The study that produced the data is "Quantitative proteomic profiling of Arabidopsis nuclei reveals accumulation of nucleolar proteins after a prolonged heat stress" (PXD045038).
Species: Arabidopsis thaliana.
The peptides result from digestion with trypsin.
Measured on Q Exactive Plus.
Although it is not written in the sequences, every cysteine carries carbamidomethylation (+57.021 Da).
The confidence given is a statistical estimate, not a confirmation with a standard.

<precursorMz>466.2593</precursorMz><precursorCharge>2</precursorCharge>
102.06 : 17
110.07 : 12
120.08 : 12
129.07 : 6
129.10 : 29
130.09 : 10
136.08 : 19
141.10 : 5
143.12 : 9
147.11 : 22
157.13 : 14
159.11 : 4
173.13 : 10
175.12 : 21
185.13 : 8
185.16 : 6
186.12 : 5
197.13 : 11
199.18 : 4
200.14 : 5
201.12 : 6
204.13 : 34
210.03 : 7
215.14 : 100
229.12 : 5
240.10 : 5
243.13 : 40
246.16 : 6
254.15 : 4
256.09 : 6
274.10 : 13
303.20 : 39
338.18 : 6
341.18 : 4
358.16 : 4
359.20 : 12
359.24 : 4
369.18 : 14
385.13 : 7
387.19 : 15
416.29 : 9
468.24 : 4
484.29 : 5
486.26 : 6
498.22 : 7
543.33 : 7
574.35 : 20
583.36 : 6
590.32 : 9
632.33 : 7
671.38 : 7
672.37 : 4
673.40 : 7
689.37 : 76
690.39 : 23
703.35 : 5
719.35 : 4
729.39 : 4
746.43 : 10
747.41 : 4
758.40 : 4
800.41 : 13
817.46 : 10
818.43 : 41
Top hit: LEDGTIVGK - 99%
Chemical formula: C40H70N10O15; Explained intensity: 50%; Backbone bonds with an ion: 7 of 8; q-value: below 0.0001
Peak labels: 102.06 = immonium E, 129.10 = y1-H2O, 130.09 = y1-NH3, 147.11 = y1, 186.12 = y2-H2O, 204.13 = y2, 215.14 = a2, 243.13 = b2, 256.09 = int(DGT-H2O), 274.10 = int(DGT), 303.20 = y3, 358.16 = b3, 387.19 = int(DGTI), 416.29 = y4, 498.22 = b5-H2O, 574.35 = y6, 800.41 = y8-H2O, 818.43 = y8